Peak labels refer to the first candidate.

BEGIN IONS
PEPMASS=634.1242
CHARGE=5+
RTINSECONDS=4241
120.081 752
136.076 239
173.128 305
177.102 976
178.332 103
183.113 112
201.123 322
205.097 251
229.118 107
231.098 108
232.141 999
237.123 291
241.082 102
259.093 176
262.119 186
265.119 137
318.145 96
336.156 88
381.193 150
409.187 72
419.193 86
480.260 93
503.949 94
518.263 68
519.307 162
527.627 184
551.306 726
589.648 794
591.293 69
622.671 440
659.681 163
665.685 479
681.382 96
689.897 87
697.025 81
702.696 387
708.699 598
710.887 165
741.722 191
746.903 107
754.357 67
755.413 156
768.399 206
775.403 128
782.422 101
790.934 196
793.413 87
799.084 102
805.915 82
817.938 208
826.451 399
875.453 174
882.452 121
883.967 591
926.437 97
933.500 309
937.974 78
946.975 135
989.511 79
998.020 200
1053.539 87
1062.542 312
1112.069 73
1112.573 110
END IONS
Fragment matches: Imm-F = 120.081, Imm-Y = 136.076, internal-VT-CO = 173.128, a2+ = 177.102, internal-VT-H2O = 183.113, internal-VT = 201.123, b2+ = 205.097, internal-VE = 229.118, internal-EE-CO = 231.098, y2+ = 232.141, internal-TY-CO = 237.123, internal-EE-H2O = 241.082, internal-EE = 259.093, b3+ = 262.119, internal-TY = 265.119, internal-TYA-H2O = 318.145, internal-TYA = 336.156, a4+ = 381.193, b4+ = 409.187, y11+++ = 503.949, y7++ = 519.307, y12+++ = 527.627, y13+++ = 551.306, y14+++ = 589.648, b6-H2O+ = 591.293, y15+++ = 622.671, y16+++ = 665.685, y10-NH3++ = 681.382, y10++ = 689.897, y17+++ = 708.699, y18+++ = 741.722, y11-NH3++ = 746.903, b7-H2O+ = 754.357, y11++ = 755.413, y19+++ = 775.403, y12-NH3++ = 782.422, y12++ = 790.934, y20+++ = 799.084, y13-NH3++ = 817.938, y13++ = 826.451, y14-NH3++ = 875.453, y14++ = 883.967, b9-H2O+ = 926.437, y15++ = 933.500, y16-NH3++ = 989.511, y16++ = 998.020, y17-H2O++ = 1053.539, y17++ = 1062.542, y18++ = 1112.069, y18++ M+1 = 1112.573
Call: GFGFVTYATVEEVDAAMNARPHK[+229.1629]VDGR [very strong, 99%]
Mods: a TMT 6/10/11-plex tag on K23; Molecular formula: C137[13C]4H217N38[15N]O42S; Explained intensity: 87%; Cleavages seen: 16 of 26; Residues the ladder does not order: G1-F2, V5-Y7, N18-R20, P21-D25, G26-R27

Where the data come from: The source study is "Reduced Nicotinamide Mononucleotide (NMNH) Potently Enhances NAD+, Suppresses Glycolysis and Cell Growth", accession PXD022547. Taxon: Homo sapiens. Recorded for this sample: material: cultured cells. Protein cleavage by trypsin. These are HCD spectra acquired on Orbitrap Fusion Lumos.